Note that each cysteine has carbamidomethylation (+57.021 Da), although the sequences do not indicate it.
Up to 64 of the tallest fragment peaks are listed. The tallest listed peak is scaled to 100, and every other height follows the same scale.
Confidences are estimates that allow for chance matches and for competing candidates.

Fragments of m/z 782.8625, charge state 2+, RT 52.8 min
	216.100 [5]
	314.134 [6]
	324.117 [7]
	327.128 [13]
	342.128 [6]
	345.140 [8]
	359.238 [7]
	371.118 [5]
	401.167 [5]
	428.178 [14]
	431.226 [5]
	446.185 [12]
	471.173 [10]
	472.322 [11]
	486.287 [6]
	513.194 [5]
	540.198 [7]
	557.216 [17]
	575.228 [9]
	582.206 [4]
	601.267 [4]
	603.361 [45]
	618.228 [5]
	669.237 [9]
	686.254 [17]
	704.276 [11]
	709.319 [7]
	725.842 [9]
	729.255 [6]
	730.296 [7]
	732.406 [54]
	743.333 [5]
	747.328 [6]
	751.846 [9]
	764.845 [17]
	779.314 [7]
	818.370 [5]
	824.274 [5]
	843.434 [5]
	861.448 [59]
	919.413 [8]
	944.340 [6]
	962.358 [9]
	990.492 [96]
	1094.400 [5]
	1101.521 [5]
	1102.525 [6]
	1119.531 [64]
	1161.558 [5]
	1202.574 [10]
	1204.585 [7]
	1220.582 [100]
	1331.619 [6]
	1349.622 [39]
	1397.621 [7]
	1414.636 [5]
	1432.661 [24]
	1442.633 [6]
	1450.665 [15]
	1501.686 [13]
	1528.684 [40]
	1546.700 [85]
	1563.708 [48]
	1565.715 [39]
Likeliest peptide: NTETEEEEMLLAR, low, 50% / NTETEEEEMILAR, low, 50%
Leucine and isoleucine cannot be told apart here.
Neutral mass: 1563.710 Da
Peak assignments under the best match: y3 359.238, y4 472.322, y5 603.361, y6 732.406, y7 861.448, y7^2+ 431.226, y8 990.492, y9 1119.531, y10 1220.582, y11 1349.622, y12 1450.665, y12^2+ 725.842, b2 216.100, b3 345.140, b4 446.185, b5 575.228, b6 704.276, b8 962.358, y7-18 843.434, y9-18 1101.521, y10-18 1202.574, y11-18 1331.619, y12-18 1432.661, b3-18 327.128, b4-18 428.178, b5-18 557.216, b6-18 686.254, b8-18 944.340, y9-18 13C 1102.525

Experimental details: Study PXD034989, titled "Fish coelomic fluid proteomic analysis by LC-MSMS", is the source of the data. The enzyme used for digestion was trypsin. The instrument was timsTOF Pro.